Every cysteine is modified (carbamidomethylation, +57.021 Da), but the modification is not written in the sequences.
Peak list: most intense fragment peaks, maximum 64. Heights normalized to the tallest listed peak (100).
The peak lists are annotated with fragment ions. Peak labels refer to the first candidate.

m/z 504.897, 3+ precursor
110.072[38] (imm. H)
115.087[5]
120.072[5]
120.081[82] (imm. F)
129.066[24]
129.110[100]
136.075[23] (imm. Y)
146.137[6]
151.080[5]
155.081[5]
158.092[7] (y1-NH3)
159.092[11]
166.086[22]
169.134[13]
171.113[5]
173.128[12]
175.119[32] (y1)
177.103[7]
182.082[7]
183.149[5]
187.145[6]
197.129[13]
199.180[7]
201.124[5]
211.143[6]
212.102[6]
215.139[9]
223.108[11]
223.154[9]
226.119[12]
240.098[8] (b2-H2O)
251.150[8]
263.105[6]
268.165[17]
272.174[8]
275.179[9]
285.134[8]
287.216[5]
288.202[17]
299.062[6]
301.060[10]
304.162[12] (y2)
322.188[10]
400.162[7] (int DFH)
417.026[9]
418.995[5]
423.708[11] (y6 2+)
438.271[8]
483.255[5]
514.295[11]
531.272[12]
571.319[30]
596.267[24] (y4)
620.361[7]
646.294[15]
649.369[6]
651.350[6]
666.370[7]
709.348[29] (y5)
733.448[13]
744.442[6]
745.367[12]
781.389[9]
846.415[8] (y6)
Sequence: EQFDFHLYEER
Reliability: very strong, 99%
PTMs: none | Matched intensity: 32% | Bonds covered: 5 of 10 | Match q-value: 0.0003 | Stretches of unproven order: E1-F5, Y8-E9

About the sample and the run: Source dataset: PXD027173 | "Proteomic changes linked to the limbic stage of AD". The sample was taken from Homo sapiens. Sample conditions: material: brain tissue, entorhinal cortex; clinical group: Alzheimer's disease (Braak stage III-IV); extract: NAS-d3 chemical acetylation, unenriched peptides (global proteome and acetylome). Protease for the digest: trypsin. Acquired on Q Exactive HF with HCD.